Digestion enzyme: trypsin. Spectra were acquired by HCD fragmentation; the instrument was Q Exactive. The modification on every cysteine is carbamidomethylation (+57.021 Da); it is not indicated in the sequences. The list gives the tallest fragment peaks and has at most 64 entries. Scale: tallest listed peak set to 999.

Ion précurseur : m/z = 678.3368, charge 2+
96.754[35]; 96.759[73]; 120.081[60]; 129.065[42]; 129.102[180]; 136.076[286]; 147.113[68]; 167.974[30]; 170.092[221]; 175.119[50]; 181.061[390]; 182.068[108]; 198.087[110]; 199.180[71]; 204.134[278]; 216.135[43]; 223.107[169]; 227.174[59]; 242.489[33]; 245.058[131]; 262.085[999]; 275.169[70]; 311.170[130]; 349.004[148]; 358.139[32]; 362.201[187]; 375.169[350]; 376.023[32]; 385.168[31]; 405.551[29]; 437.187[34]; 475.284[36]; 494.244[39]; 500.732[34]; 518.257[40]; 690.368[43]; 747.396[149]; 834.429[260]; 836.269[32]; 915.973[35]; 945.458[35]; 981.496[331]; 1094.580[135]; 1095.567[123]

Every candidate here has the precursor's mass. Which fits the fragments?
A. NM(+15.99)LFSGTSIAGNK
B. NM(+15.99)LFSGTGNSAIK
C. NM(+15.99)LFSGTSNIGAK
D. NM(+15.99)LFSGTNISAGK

Best fit: D

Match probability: 99%
Assigned peaks:
ion	m/z
F immonium	120.08
int. AG	129.07
y1-H2O	129.10
y1	147.11
b2-CH4SO	198.09
y2	204.13
b2-NH3	245.06
b2	262.09
y3	275.17
b3-CH4SO	311.17
b3-NH3	358.14
y4	362.20
b3	375.17
y5	475.28
y7	690.37
y8	747.40
y9	834.43
y10	981.50
y11	1094.58